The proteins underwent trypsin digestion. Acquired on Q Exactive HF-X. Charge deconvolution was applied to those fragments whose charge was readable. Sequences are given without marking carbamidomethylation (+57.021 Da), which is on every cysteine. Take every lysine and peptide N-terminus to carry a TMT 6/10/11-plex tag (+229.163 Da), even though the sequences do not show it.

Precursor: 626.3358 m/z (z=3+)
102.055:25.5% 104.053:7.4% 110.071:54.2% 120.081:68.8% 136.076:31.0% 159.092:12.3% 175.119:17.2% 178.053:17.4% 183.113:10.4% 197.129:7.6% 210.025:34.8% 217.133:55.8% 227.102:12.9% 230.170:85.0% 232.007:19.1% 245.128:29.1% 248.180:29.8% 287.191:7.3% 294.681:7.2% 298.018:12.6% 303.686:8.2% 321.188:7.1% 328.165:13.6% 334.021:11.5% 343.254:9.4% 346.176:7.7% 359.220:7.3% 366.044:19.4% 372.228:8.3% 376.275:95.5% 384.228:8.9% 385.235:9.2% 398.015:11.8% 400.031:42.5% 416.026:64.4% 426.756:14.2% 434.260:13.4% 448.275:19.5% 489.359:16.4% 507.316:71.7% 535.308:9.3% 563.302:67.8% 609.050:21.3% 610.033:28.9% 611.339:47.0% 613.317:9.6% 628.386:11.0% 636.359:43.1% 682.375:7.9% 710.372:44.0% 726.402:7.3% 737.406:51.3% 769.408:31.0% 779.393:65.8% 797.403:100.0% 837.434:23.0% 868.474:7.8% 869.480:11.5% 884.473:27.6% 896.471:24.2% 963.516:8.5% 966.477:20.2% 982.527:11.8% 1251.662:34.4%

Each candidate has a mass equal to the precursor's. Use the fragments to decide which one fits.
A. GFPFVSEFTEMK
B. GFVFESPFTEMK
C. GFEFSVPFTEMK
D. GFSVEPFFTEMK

The answer is C.

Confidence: 99%
Annotation: E immonium at 102.055, M immonium at 104.053, F immonium at 120.081, int(VP) at 197.129, int(PF-CO) at 217.133, whole tag at 230.170, int(PF) at 245.128, b1 at 287.191, int(PFT-H2O) at 328.165, int(PFT) at 346.176, y1 at 376.275, b2 at 434.260, y2 at 507.316, a3 at 535.308, b3 at 563.302, y3 at 636.359, a4 at 682.375, b4 at 710.372, y4 at 737.406, a5 at 769.408, b5-H2O at 779.393, b5 at 797.403, a6 at 868.474, y5 at 884.473, b6 at 896.471, y6-H2O at 963.516